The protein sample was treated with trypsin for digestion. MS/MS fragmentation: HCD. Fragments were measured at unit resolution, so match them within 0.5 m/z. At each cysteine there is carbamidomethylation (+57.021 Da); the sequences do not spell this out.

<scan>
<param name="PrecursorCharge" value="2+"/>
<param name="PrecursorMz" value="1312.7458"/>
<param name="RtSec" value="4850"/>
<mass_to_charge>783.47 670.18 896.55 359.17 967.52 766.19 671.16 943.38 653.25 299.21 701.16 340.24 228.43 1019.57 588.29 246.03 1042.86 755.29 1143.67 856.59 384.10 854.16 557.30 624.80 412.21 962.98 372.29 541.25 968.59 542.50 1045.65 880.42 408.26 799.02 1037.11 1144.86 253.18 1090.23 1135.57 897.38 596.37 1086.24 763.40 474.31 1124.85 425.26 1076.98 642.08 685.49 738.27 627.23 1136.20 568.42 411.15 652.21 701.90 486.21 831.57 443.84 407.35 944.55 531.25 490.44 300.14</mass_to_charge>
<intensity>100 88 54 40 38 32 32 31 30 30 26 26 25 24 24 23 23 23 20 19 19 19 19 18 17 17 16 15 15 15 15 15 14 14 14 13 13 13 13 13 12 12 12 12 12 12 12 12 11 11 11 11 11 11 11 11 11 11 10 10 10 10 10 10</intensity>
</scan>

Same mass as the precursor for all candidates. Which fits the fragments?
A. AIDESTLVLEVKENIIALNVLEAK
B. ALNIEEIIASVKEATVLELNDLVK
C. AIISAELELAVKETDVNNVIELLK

B, namely ALNIEEIIASVKEATVLELNDLVK. Matched b and y ions by option: 1 for A, 17 for B and 0 for C.

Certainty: very high, 99%
Interpreted peaks: 783.47: b7, 670.18: b6, 896.55: b8, 359.17: y3, 967.52: b9, 671.16: b6 iso1, 943.38: y8, 653.25: b6-NH3, 299.21: b3, 588.29: y5, 246.03: y2, 1143.67: y10, 412.21: b4, 541.25: b5, 968.59: b9 iso1, 1144.86: y10 iso1, 1135.57: b11-H2O, 897.38: b8 iso1, 474.31: y4, 652.21: b6-H2O, 944.55: y8 iso1